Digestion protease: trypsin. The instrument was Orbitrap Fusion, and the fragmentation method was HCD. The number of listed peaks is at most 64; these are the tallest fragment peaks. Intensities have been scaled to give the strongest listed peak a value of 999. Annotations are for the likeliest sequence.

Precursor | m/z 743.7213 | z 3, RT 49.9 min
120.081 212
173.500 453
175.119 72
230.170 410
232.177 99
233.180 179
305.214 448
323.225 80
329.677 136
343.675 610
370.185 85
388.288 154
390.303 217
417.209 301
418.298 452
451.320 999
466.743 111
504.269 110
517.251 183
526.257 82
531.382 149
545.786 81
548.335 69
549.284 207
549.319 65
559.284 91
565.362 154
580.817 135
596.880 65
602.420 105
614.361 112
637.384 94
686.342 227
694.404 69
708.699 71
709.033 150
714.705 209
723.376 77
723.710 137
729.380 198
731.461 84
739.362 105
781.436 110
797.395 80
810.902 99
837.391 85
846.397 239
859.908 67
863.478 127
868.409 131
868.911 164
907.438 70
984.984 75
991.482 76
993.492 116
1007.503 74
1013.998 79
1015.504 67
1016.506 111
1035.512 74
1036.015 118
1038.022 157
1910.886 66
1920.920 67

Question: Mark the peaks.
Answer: 120.081 = immonium F; 305.214 = intact tag; 343.675 = b3 2+; 417.209 = b4 2+; 451.320 = y1; 466.743 = b5 2+; 548.335 = y2-NH3; 549.284 = b2; 559.284 = b7 2+; 565.362 = y2; 686.342 = b3; 694.404 = y3; 781.436 = y4

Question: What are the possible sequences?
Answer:
1. [TMTpro]-EDHFVGQMSLSENK[TMTpro], probability 0.99